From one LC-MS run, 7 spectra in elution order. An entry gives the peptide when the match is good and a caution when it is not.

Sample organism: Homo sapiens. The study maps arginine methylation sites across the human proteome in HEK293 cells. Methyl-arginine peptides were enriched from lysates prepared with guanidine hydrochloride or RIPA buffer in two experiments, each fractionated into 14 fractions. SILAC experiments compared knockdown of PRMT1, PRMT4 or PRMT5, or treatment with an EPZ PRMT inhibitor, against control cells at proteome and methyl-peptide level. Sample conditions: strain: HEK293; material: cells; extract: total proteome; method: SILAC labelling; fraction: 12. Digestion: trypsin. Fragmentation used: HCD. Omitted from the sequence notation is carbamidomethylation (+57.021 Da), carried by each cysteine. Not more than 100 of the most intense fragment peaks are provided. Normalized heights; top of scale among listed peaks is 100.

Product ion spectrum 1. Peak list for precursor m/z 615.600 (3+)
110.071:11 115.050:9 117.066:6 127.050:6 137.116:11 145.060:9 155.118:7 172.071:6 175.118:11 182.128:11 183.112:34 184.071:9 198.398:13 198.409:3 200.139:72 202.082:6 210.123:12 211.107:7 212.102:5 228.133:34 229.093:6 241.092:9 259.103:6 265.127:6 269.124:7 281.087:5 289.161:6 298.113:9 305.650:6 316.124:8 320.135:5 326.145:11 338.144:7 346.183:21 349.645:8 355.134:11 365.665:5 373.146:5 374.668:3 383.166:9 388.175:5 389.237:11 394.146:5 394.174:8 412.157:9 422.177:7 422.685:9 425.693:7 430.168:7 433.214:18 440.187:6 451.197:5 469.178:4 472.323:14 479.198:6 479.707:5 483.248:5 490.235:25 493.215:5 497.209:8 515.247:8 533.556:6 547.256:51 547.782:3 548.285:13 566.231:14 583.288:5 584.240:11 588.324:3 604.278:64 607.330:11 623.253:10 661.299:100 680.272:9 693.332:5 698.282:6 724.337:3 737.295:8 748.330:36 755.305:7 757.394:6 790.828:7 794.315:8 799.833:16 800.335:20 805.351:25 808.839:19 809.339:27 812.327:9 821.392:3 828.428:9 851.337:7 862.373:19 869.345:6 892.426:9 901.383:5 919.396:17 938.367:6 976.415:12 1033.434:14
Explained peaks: 175.118 y(1)+, 289.161 y(3)+, 346.183 y(4)+, 433.214 y(5)+, 490.235 y(6)+, 547.256 y(7)+, 604.278 y(8)+, 661.299 y(9)+, 748.330 y(10)+, 374.668 y(10)++, 805.351 y(11)+, 862.373 y(12)+, 919.396 y(13)+, 976.415 y(14)+, 1033.434 y(15)+, 808.839 y(24)++, 228.133 b(2)+, 724.337 b(10)+, 265.127 y(7)-H2O++, 365.665 y(10)-H2O++, 394.174 y(11)-H2O++, 422.685 y(12)-H2O++, 901.383 y(13)-H2O+, 451.197 y(13)-H2O++, 479.707 y(14)-H2O++, 799.833 y(24)-H2O++, 210.123 b(2)-H2O+, 211.107 b(2)-NH3+, 200.139 a(2)+, 115.050 GG internal, 117.066 GS-CO internal, 127.050 GS-H2O internal, 145.060 GS internal, 172.071 GGG internal, 184.071 GGS-H2O internal, 202.082 GGS internal, 212.102 PGG internal, 229.093 GGGG internal, 259.103 GGGS internal, 269.124 PGGG internal, 326.145 PGGGG internal, 383.166 PGGGGG internal, 800.335 y(24)-H2O++ M+1, 809.339 y(24)++ M+1
Proposed peptide: QVPGGGGGGGSGGGGGSGGGGSGGGR as its M+1 isotope (prob. 65%); or Q[Deamidated]VPGGGGGGGSGGGGGSGGGGSGGGR (prob. 25%)
Deamidation and a 13C precursor both add about 1 Da.

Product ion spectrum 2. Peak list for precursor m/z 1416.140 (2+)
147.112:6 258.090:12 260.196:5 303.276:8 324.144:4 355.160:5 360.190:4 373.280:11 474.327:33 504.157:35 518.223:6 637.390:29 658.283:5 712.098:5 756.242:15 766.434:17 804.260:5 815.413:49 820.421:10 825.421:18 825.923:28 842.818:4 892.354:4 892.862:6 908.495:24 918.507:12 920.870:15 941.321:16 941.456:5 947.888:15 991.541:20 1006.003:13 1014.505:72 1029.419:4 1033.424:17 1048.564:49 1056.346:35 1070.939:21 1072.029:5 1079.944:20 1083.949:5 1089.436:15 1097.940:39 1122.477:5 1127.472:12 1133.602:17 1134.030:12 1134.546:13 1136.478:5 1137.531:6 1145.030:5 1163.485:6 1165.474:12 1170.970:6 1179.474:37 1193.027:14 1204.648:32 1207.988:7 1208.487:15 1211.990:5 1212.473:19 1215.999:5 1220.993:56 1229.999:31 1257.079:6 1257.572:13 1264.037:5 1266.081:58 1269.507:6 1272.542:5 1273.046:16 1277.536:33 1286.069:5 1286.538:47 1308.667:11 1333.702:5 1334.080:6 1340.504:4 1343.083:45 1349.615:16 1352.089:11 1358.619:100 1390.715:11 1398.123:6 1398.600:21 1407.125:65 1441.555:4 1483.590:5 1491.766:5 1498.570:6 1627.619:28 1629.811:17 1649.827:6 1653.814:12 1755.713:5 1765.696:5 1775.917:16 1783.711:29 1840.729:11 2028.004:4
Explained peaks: 147.112 y(1)+, 260.196 y(2)+, 373.280 y(3)+, 474.327 y(4)+, 637.390 y(5)+, 766.434 y(6)+, 991.541 y(8)+, 1048.564 y(9)+, 1204.648 y(11)+, 1333.702 y(12)+, 1390.715 y(13)+, 1491.766 y(14)+, 1775.917 y(16)+, 2028.004 y(18)+, 1014.505 y(18)++, 1072.029 y(19)++, 1137.531 y(20)++, 1266.081 y(22)++, 1358.619 y(24)++, 804.260 b(7)+, 941.321 b(8)+, 1056.346 b(9)+, 1340.504 b(11)+, 1441.555 b(12)+, 1498.570 b(13)+, 1627.619 b(14)+, 842.818 b(15)++, 1783.711 b(16)+, 892.354 b(16)++, 1840.729 b(17)+, 920.870 b(17)++, 1033.424 b(19)++, 1097.940 b(20)++, 1179.474 b(21)++, 1229.999 b(22)++, 1286.538 b(23)++, 1343.083 b(24)++, 1006.003 y(18)-NH3++, 1257.079 y(22)-H2O++, 1257.572 y(22)-NH3++, 1349.615 y(24)-H2O++, 1765.696 b(16)-H2O+, 1089.436 b(20)-NH3++, 1170.970 b(21)-NH3++, 1220.993 b(22)-H2O++, 1277.536 b(23)-H2O++, 1334.080 b(24)-H2O++, 1755.713 a(16)+, 1407.125 precursor-H2O++, 258.090 PC internal, 355.160 PQE internal, 504.157 PCMD internal, 518.223 PQEY internal, 756.242 PCMDHD internal, 892.862 b(16)++ M+1
Proposed peptide: DGQPCMDHDRQTGEGVGPQEYTLLK (prob. 99%)

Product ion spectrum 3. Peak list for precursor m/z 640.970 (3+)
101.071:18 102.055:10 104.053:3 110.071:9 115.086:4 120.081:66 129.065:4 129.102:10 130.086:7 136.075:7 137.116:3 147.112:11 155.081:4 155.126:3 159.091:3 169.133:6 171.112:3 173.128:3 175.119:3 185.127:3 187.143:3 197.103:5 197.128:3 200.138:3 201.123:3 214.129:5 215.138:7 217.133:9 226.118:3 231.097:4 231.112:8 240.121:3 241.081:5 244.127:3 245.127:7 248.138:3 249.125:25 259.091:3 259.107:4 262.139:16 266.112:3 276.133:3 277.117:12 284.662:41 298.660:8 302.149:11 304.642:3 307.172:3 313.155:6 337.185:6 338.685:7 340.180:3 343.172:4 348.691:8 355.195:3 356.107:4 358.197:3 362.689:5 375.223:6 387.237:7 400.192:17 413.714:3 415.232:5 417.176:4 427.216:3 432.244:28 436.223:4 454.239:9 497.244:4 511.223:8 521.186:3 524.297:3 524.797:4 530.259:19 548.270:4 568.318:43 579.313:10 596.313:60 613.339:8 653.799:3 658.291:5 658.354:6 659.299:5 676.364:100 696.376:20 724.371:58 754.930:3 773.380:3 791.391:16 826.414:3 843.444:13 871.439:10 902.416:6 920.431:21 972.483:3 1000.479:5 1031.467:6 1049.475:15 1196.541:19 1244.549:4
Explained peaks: 147.112 y(1)+, 262.139 y(2)+, 375.223 y(3)+, 432.244 y(4)+, 579.313 y(5)+, 676.364 y(6)+, 338.685 y(6)++, 791.391 y(7)+, 920.431 y(8)+, 1049.475 y(9)+, 1196.541 y(10)+, 214.129 b(2)+, 343.172 b(3)+, 400.192 b(4)+, 497.244 b(5)+, 249.125 b(5)++, 596.313 b(6)+, 298.660 b(6)++, 724.371 b(7)+, 362.689 b(7)++, 871.439 b(8)+, 436.223 b(8)++, 1000.479 b(9)+, 1244.549 b(11)+, 129.102 y(1)-H2O+, 130.086 y(1)-NH3+, 244.127 y(2)-H2O+, 358.197 y(3)-NH3+, 658.354 y(6)-H2O+, 773.380 y(7)-H2O+, 902.416 y(8)-H2O+, 1031.467 y(9)-H2O+, 653.799 y(11)-H2O++, 197.103 b(2)-NH3+, 240.121 b(5)-H2O++, 427.216 b(8)-H2O++, 568.318 a(6)+, 696.376 a(7)+, 843.444 a(8)+, 972.483 a(9)+, 155.081 GP internal, 169.133 PV-CO internal, 171.112 GL internal, 197.128 PV internal, 217.133 PF-CO internal, 231.097 EE-CO internal, 241.081 EE-H2O internal, 245.127 PF internal, 248.138 QF-CO internal, 259.091 EE internal, 259.107 FE-H2O internal, 276.133 QF internal, 277.117 FE internal, 302.149 PFG internal, 415.232 PFGL internal, 417.176 DPFG internal, 521.186 FEED internal, 530.259 PFGLD internal, 101.071 imm Q, 102.055 imm E, 120.081 imm F
Proposed peptide: GREGPVQFEEDPFGLDK as its M+1 isotope (prob. 90%)

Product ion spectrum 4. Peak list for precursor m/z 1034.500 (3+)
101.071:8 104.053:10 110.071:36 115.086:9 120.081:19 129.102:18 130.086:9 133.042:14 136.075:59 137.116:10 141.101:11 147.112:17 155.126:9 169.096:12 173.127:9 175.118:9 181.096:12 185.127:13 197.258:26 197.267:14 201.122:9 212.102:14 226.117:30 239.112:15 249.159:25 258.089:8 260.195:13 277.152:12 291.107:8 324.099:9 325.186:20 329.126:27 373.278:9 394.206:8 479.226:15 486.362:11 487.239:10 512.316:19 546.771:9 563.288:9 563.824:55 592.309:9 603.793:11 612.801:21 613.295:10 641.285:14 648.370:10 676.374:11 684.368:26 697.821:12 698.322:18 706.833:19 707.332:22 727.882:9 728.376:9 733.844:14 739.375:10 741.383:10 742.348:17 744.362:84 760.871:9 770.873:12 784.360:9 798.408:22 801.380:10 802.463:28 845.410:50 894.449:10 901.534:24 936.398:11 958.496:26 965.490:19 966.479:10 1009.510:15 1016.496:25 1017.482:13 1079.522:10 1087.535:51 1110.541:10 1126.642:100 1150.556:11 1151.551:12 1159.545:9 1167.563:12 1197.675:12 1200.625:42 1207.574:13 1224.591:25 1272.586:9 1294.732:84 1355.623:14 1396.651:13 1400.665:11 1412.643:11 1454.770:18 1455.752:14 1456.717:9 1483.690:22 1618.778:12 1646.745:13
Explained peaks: 147.112 y(1)+, 260.195 y(2)+, 373.278 y(3)+, 486.362 y(4)+, 802.463 y(7)+, 901.534 y(8)+, 1126.642 y(10)+, 563.824 y(10)++, 1197.675 y(11)+, 1294.732 y(12)+, 1454.770 y(13)+, 727.882 y(13)++, 512.316 b(4)+, 684.368 b(6)+, 741.383 b(7)+, 798.408 b(8)+, 1009.510 b(10)+, 1110.541 b(11)+, 1167.563 b(12)+, 1224.591 b(13)+, 612.801 b(13)++, 1355.623 b(14)+, 1412.643 b(15)+, 706.833 b(15)++, 1483.690 b(16)+, 742.348 b(16)++, 1646.745 b(17)+, 129.102 y(1)-H2O+, 130.086 y(1)-NH3+, 546.771 b(11)-H2O++, 1150.556 b(12)-NH3+, 1207.574 b(13)-NH3+, 603.793 b(13)-H2O++, 697.821 b(15)-H2O++, 698.322 b(15)-NH3++, 733.844 b(16)-NH3++, 141.101 PA-CO internal, 169.096 PA internal, 212.102 PN internal, 226.117 PQ internal, 258.089 CP internal, 324.099 YC internal, 325.186 PQV internal, 329.126 CPA internal, 394.206 PAPQ internal, 641.285 PQVSND internal, 101.071 imm Q, 104.053 imm M, 133.042 imm C(cam), 136.075 imm Y, 707.332 b(15)++ M+1, 1151.551 b(12)-NH3+ M+1
Proposed peptide: RLLEGDGGPNTGGMGAYCPAPQVSNDLLLK as its M+1 isotope (prob. 90%)

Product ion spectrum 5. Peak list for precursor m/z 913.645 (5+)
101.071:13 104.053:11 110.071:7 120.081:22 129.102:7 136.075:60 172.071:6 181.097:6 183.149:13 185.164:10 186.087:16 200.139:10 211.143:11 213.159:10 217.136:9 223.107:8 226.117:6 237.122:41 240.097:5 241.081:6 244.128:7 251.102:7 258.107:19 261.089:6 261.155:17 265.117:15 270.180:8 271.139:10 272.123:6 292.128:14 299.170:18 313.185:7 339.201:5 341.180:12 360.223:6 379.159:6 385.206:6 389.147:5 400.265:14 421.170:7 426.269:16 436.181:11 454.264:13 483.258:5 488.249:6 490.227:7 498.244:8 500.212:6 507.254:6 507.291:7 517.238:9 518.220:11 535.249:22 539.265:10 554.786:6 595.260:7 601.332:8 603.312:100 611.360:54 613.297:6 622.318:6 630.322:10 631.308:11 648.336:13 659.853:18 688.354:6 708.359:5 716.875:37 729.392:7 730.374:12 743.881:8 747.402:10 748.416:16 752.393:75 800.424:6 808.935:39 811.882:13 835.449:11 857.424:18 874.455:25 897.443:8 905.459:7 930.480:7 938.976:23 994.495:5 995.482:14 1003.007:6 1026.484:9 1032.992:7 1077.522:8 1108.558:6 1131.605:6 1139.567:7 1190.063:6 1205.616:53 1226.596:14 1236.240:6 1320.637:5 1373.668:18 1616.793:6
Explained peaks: 400.265 y(3)+, 611.360 y(5)+, 748.416 y(6)+, 835.449 y(7)+, 995.482 y(8)+, 498.244 y(8)++, 1108.558 y(9)+, 554.786 y(9)++, 1205.616 y(10)+, 603.312 y(10)++, 659.853 y(11)++, 716.875 y(12)++, 752.393 y(13)++, 808.935 y(14)++, 874.455 y(15)++, 938.976 y(16)++, 1003.007 y(17)++, 265.117 b(2)+, 436.181 b(4)+, 535.249 b(5)+, 648.336 b(6)+, 747.402 b(7)+, 1131.605 b(11)+, 129.102 y(1)-H2O+, 708.359 y(12)-NH3++, 743.881 y(13)-NH3++, 800.424 y(14)-NH3++, 994.495 y(17)-NH3++, 517.238 b(5)-H2O+, 518.220 b(5)-NH3+, 630.322 b(6)-H2O+, 631.308 b(6)-NH3+, 729.392 b(7)-H2O+, 730.374 b(7)-NH3+, 1616.793 b(15)-NH3+, 1190.063 b(21)-H2O++, 237.122 a(2)+, 507.254 a(5)+, 172.071 GN internal, 185.164 VL-CO internal, 186.087 AN internal, 213.159 VL internal, 223.107 SY-CO internal, 240.097 QE-H2O internal, 251.102 SY internal, 258.107 QE internal, 261.089 EM internal, 270.180 GVI internal, 271.139 GNV internal, 272.123 DGV internal, 292.128 YQ internal, 299.170 IAN internal, 379.159 SYQ internal, 385.206 VLDG internal, 389.147 QEM internal, 421.170 YQE internal, 426.269 NVLV internal, 595.260 PLCSH internal, 101.071 imm Q, 104.053 imm M, 110.071 imm H, 120.081 imm F, 136.075 imm Y
Proposed peptide: TYGNVLVLDGVIQCTERDEFSYQEMIANLPLCSHPNPRK (prob. 99%)
Probably mixed in: LPSGVFSLEFQDFVNK, 2+, precursor 913.97. Ions: 211.143 b(2)+, 261.155 y(2)+, 360.223 y(3)+, 454.264 b(5)+, 507.291 y(4)+, 601.332 b(6)+, 622.318 y(5)+, 897.443 y(7)+, 1026.484 y(8)+, 1139.567 y(9)+, 1226.596 y(10)+, 1320.637 b(12)+, 1373.668 y(11)+

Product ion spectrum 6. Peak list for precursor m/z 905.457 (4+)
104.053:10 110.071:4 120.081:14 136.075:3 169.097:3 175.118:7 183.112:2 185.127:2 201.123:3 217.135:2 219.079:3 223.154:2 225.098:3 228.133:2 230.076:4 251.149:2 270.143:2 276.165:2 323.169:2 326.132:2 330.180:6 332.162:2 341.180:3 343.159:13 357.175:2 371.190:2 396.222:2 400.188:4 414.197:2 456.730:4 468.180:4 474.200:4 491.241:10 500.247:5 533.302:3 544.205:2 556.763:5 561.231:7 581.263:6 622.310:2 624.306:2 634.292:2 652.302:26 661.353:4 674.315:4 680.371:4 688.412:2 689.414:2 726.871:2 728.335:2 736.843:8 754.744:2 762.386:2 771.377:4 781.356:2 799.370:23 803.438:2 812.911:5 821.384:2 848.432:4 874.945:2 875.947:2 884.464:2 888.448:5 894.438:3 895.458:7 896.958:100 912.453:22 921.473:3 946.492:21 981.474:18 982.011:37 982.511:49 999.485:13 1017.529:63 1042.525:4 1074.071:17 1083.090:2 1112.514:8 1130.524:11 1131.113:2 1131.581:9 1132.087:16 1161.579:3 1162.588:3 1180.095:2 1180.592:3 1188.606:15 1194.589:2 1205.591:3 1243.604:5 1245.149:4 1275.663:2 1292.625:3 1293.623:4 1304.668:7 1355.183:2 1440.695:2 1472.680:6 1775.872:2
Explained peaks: 175.118 y(1)+, 921.473 y(9)+, 661.353 y(12)++, 726.871 y(13)++, 762.386 y(14)++, 812.911 y(15)++, 848.432 y(16)++, 896.958 y(17)++, 946.492 y(18)++, 982.011 y(19)++, 1017.529 y(20)++, 1074.071 y(21)++, 1131.581 y(22)++, 1188.606 y(23)++, 1245.149 y(24)++, 225.098 b(2)+, 468.180 b(4)+, 581.263 b(5)+, 652.302 b(6)+, 799.370 b(7)+, 400.188 b(7)++, 912.453 b(8)+, 456.730 b(8)++, 999.485 b(9)+, 500.247 b(9)++, 1130.524 b(10)+, 1243.604 b(11)+, 622.310 b(11)++, 1472.680 b(13)+, 736.843 b(13)++, 1304.668 y(12)-NH3+, 1775.872 y(17)-NH3+, 888.448 y(17)-NH3++, 1180.095 y(23)-NH3++, 634.292 b(6)-H2O+, 781.356 b(7)-H2O+, 894.438 b(8)-H2O+, 981.474 b(9)-H2O+, 491.241 b(9)-H2O++, 1112.514 b(10)-H2O+, 556.763 b(10)-H2O++, 728.335 b(13)-NH3++, 624.306 a(6)+, 771.377 a(7)+, 884.464 a(8)+, 169.097 PA internal, 183.112 LS-H2O internal, 185.127 LA internal, 201.123 LS internal, 219.079 SM internal, 228.133 LN internal, 230.076 ND internal, 270.143 PAT internal, 332.162 LSM internal, 341.180 PATA internal, 343.159 LND internal, 357.175 QDL internal, 371.190 DIAA internal, 414.197 NDIA internal, 474.200 MLND internal, 104.053 imm M, 110.071 imm H, 120.081 imm F, 136.075 imm Y, 982.511 y(19)++ M+1, 1132.087 y(22)++ M+1, 1180.592 y(23)-NH3++ M+1
Proposed peptide: HSQDLAFLSMLNDIAAVPATAMPFRGYAVLGGER (prob. 99%)

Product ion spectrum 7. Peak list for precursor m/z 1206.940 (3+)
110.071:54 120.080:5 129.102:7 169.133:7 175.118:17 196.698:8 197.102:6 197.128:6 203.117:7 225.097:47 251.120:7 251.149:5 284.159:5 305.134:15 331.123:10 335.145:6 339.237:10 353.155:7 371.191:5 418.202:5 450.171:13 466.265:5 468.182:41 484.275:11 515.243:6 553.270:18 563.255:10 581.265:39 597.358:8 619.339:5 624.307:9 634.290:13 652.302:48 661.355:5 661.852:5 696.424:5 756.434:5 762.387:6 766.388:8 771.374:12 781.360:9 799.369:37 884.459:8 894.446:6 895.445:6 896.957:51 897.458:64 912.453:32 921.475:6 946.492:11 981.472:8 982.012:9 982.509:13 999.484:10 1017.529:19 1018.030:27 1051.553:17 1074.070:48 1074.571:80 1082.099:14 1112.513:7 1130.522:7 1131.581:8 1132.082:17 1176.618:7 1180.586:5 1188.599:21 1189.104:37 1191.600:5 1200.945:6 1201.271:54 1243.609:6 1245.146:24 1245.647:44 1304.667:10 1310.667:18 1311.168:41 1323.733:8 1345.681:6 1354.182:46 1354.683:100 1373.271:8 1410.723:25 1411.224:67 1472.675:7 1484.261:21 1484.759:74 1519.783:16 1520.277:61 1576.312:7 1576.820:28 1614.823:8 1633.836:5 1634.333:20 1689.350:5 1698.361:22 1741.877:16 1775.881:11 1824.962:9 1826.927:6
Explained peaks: 175.118 y(1)+, 418.202 y(4)+, 921.475 y(9)+, 661.355 y(12)++, 762.387 y(14)++, 896.957 y(17)++, 946.492 y(18)++, 982.012 y(19)++, 1017.529 y(20)++, 1074.070 y(21)++, 1131.581 y(22)++, 1188.599 y(23)++, 1245.146 y(24)++, 1310.667 y(25)++, 1354.182 y(26)++, 1410.723 y(27)++, 1484.261 y(28)++, 1519.783 y(29)++, 1576.312 y(30)++, 1633.836 y(31)++, 225.097 b(2)+, 353.155 b(3)+, 468.182 b(4)+, 581.265 b(5)+, 652.302 b(6)+, 799.369 b(7)+, 912.453 b(8)+, 999.484 b(9)+, 1130.522 b(10)+, 1243.609 b(11)+, 1472.675 b(13)+, 1304.667 y(12)-NH3+, 1775.881 y(17)-NH3+, 1689.350 y(32)-NH3++, 335.145 b(3)-H2O+, 450.171 b(4)-H2O+, 563.255 b(5)-H2O+, 634.290 b(6)-H2O+, 781.360 b(7)-H2O+, 894.446 b(8)-H2O+, 981.472 b(9)-H2O+, 1112.513 b(10)-H2O+, 197.102 a(2)+, 553.270 a(5)+, 624.307 a(6)+, 771.374 a(7)+, 884.459 a(8)+, 1200.945 precursor-H2O+++, 1201.271 precursor-NH3+++, 169.133 VP-CO internal, 197.128 VP internal, 331.123 SQD internal, 371.191 DIAA internal, 110.071 imm H, 120.080 imm F, 661.852 y(12)++ M+1, 895.445 b(8)-H2O+ M+1, 897.458 y(17)++ M+1, 982.509 y(19)++ M+1, 1018.030 y(20)++ M+1, 1074.571 y(21)++ M+1, 1132.082 y(22)++ M+1, 1189.104 y(23)++ M+1, 1245.647 y(24)++ M+1, 1311.168 y(25)++ M+1, 1354.683 y(26)++ M+1, 1411.224 y(27)++ M+1
Proposed peptide: HSQDLAFLSMLNDIAAVPATAMPFRGYAVLGGER (prob. 99%)